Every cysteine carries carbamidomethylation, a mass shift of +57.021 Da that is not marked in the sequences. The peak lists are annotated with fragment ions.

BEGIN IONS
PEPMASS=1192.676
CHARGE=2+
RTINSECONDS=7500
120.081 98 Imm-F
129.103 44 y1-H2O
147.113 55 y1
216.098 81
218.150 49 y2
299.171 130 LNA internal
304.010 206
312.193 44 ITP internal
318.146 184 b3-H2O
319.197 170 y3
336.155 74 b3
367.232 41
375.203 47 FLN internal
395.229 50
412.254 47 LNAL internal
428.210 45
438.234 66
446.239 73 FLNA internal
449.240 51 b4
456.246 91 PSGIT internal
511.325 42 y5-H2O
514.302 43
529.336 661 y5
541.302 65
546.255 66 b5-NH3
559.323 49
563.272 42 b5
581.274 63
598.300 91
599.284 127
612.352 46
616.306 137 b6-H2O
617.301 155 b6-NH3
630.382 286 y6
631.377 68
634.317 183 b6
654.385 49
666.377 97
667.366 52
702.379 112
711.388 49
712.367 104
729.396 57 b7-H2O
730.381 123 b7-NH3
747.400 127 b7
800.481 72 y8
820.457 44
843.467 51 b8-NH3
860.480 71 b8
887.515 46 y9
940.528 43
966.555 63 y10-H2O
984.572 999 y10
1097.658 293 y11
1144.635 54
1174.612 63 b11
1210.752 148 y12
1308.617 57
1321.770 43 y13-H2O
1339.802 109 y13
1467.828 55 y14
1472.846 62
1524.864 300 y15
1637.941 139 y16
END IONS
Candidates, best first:
1. STFLNALLGQEILPSGITPITAK (0.99)
Mods: none
Backbone bonds with an ion: 18 of 22
Protein: ATP/GTP binding protein (HCBAA847_0053, A0AAI8MKK7)
Position in protein: 89-111
Taxon: Helicobacter cinaedi
Residues the ladder does not order: S1-F3, G16-I17, P19-I20

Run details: Derived from Helicobacter cinaedi CCUG 18818 = ATCC BAA-847. The sample: strain: ATCC BAA-847. The digest was prepared with trypsin. Acquired on Q Exactive HF.